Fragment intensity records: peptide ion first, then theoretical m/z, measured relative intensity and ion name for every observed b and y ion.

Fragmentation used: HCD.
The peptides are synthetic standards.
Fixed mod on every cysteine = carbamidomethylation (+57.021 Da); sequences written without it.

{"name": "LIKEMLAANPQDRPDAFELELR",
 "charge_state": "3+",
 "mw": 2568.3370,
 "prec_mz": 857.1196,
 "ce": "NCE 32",
 "mz_values": [175.119, 227.175, 288.203, 355.270, 484.313, 530.330, 615.353, 623.333, 728.438, 793.402, 799.475, 850.424, 877.478, 885.942, 921.461, 978.003, 1043.523, 1089.557, 1108.044, 1141.578, 1172.092, 1245.659],
 "intensity_values": [24, 14, 35, 3, 27, 13, 12, 48, 5, 36, 6, 19, 33, 60, 100, 69, 91, 12, 85, 4, 40, 7],
 "annotation": ["y1", "b2", "y2", "b3", "b4", "y4", "b5", "y10²⁺", "b6", "y13²⁺", "b7", "y14²⁺", "y7", "y15²⁺", "y16²⁺", "y17²⁺", "y18²⁺", "y9", "y19²⁺", "b20²⁺", "y20²⁺", "y10"]}

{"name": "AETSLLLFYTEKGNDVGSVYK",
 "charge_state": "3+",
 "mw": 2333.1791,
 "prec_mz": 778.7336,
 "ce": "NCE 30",
 "mz_values": [147.113, 201.087, 302.135, 310.176, 389.167, 496.277, 502.251, 533.780, 553.298, 615.335, 648.825, 652.366, 730.357, 767.393, 803.891, 860.433, 881.436, 916.975, 938.458, 973.517, 1017.033, 1066.553, 1067.557, 1195.595, 1296.643, 1459.706, 1606.775],
 "intensity_values": [31, 100, 16, 43, 5, 7, 11, 5, 21, 8, 17, 27, 38, 28, 61, 70, 8, 75, 48, 22, 27, 18, 57, 10, 19, 17, 13],
 "annotation": ["y1", "b2", "b3", "y2", "b4", "y4", "b5", "y10²⁺", "y5", "b6", "y12²⁺", "y6", "y13²⁺", "y7", "y14²⁺", "y15²⁺", "y8", "y16²⁺", "y9", "y17²⁺", "y18²⁺", "y10", "y19²⁺", "y11", "y12", "y13", "y14"]}

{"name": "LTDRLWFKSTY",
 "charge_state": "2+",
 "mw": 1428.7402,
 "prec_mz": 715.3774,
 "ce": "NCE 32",
 "mz_values": [182.081, 215.139, 283.129, 370.161, 393.219, 466.753, 486.267, 498.256, 530.801, 550.798, 574.317, 599.351, 624.840, 645.324, 658.835, 785.430, 831.404, 932.499, 944.488, 1060.594, 1147.626, 1215.616],
 "intensity_values": [28, 6, 32, 4, 8, 3, 17, 21, 7, 9, 51, 14, 26, 8, 5, 62, 2, 100, 2, 71, 7, 4],
 "annotation": ["y1", "b2", "y2", "y3", "b6²⁺", "b7²⁺", "b4", "y4", "b8²⁺", "y8²⁺", "b9²⁺", "b5", "b10²⁺", "y5", "y10²⁺", "b6", "y6", "b7", "y7", "b8", "b9", "y9"]}